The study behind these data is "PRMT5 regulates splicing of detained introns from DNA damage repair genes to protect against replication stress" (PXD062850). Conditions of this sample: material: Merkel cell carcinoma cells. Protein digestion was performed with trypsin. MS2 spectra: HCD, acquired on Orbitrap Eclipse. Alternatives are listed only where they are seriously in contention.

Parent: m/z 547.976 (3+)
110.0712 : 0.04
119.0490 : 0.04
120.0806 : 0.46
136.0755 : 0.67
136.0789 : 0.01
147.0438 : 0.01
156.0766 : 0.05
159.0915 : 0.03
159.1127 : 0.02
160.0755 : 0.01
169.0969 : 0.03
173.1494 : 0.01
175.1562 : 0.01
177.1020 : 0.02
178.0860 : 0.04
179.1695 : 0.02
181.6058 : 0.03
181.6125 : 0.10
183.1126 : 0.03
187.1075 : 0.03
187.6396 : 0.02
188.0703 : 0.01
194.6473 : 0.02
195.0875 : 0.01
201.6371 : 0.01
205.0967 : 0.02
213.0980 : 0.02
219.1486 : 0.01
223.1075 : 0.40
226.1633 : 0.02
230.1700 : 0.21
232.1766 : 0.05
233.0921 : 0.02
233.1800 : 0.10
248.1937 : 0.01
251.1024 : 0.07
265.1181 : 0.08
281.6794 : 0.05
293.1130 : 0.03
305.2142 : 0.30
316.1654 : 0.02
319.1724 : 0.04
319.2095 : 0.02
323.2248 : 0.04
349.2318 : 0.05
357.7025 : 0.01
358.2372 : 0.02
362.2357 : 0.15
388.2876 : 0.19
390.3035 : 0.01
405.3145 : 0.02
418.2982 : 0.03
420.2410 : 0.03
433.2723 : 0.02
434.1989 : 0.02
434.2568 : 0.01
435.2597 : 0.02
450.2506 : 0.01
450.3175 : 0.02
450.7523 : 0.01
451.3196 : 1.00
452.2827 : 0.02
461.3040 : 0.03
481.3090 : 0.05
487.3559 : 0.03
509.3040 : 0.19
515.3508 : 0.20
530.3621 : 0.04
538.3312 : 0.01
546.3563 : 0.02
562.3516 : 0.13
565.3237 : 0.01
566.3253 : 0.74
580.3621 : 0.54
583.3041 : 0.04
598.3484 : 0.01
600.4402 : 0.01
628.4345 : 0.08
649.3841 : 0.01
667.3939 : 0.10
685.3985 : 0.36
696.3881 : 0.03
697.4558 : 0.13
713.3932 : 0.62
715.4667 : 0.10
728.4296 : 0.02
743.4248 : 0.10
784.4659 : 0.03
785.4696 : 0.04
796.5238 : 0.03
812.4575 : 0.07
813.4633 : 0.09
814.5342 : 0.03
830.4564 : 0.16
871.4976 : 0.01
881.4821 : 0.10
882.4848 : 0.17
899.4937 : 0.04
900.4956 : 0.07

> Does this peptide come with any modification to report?
Yes, record a TMTpro tag on the N-terminus and a TMTpro tag on K9.

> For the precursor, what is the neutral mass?
1640.906 Da, the result of (m/z minus 1.00728) times 3.

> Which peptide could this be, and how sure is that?
(tmtpro)-GFGFVSYEK(tmtpro)
How sure: 99%

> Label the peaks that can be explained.
451.3196,y1 +K(tmtpro)
226.1633,y1^2
580.3621,y2 +E
743.4248,y3 +Y
830.4564,y4 +S
362.2357,b1 +(tmtpro)-G
509.3040,b2 +F
566.3253,b3 +G
713.3932,b4 +F
812.4575,b5 +V
899.4937,b6 +S
562.3516,y2-18
281.6794,y2-18^2
881.4821,b6-18
481.3090,a2
538.3312,a3
685.3985,a4
784.4659,a5
871.4976,a6
159.1127,internal-VS-28
169.0969,internal-VS-18
177.1020,internal-FG-28
187.1075,internal-VS
205.0967,internal-FG
223.1075,internal-SY-28
233.0921,internal-SY-18
251.1024,internal-SY
265.1181,internal-YE-28
293.1130,internal-YE
120.0806,Imm-F
136.0755,Imm-Y
305.2142,tag ion

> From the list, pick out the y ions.
y1, y2, y3 and y4.

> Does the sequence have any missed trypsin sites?
No missed cleavages.

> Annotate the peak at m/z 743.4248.
m/z 743.4248 is labelled y3, which refers to the last 3 residues (YEK), charge 1+.